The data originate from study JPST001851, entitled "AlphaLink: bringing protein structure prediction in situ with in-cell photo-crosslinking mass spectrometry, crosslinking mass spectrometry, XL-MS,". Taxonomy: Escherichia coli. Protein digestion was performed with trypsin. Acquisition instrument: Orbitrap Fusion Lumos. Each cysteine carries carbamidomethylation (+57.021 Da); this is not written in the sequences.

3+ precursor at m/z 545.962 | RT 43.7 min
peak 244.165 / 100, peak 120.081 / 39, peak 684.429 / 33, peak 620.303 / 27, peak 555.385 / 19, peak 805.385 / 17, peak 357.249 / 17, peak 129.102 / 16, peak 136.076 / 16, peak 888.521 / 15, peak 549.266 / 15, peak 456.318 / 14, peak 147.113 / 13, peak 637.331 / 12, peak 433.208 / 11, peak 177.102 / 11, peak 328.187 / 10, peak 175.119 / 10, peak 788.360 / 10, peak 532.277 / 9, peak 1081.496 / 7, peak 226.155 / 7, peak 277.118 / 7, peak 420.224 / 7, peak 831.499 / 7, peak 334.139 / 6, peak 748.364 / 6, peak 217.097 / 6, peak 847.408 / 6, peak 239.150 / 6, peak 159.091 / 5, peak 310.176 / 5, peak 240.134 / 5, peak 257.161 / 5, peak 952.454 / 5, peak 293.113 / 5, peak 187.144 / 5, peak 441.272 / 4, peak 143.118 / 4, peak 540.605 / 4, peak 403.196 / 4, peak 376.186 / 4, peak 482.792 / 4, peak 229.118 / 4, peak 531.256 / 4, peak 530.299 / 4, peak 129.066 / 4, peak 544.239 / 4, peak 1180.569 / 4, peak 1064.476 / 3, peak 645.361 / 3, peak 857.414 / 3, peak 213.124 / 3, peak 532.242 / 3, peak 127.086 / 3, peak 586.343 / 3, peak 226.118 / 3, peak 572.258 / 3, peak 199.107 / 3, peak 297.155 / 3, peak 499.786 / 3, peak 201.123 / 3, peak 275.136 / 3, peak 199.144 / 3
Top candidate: KQYEAQGFEVVIPK, high, 99%
Elemental formula: C76H118N18O22
Monoisotopic mass: 1634.8668 Da
Share of listed intensity explained: 81%
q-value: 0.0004
Protein's organism: Escherichia coli
What each peak is:
* 120.08 = b2-H2O++
* 129.10 = y1-H2O
* 136.08 = Y immonium
* 147.11 = y1
* 199.14 = int VV
* 201.12 = int EV-CO
* 226.16 = y2-H2O
* 229.12 = int EV
* 239.15 = b2-H2O
* 240.13 = b2-NH3
* 244.17 = y2
* 257.16 = b2
* 275.14 = b4++
* 277.12 = int FE
* 293.11 = int YE
* 310.18 = int EVV-H2O
* 328.19 = int EVV
* 334.14 = int GFE
* 357.25 = y3
* 376.19 = int FEV
* 403.20 = b7++
* 420.22 = b3
* 433.21 = int GFEV
* 441.27 = int EVVI
* 456.32 = y4
* 499.79 = y9-H2O++
* 531.26 = b4-H2O
* 532.24 = b4-NH3
* 549.27 = b4
* 555.39 = y5
* 620.30 = b5
* 684.43 = y6
* 748.36 = b6
* 788.36 = b7-NH3
* 805.39 = b7
* 831.50 = y7
* 888.52 = y8
* 952.45 = b8
* 1064.48 = b9-NH3
* 1081.50 = b9
* 1180.57 = b10